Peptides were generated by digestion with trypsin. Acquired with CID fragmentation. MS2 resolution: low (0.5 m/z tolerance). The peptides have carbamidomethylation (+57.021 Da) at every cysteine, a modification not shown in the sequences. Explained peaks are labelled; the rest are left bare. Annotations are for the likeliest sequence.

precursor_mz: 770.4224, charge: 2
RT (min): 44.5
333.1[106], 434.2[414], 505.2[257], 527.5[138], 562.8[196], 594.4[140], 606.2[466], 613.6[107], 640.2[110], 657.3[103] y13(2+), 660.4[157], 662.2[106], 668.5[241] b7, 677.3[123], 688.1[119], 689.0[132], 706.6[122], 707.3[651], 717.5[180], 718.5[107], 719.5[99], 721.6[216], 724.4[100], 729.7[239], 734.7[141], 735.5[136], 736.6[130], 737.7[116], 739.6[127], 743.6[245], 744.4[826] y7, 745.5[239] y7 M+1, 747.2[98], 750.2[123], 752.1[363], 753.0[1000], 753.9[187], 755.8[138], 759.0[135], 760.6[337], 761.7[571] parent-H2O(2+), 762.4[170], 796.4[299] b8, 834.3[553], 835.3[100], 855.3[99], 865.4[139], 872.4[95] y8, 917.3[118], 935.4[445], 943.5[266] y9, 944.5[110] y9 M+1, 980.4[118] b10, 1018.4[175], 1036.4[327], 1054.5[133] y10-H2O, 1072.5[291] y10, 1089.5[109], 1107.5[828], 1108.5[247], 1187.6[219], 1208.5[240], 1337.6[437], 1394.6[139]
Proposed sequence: LIAGIEAQPSDAVQK
How sure: probable
Mods: none | Formula: C67H114N18O23 | Error: -0.1 ppm | Explained intensity: 22% | Bond coverage: 6 of 14 | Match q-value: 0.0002 | Precursor neutral mass: 1538.830 Da | Residues whose order the peaks leave open: A3-I5, P9-S10, D11-K15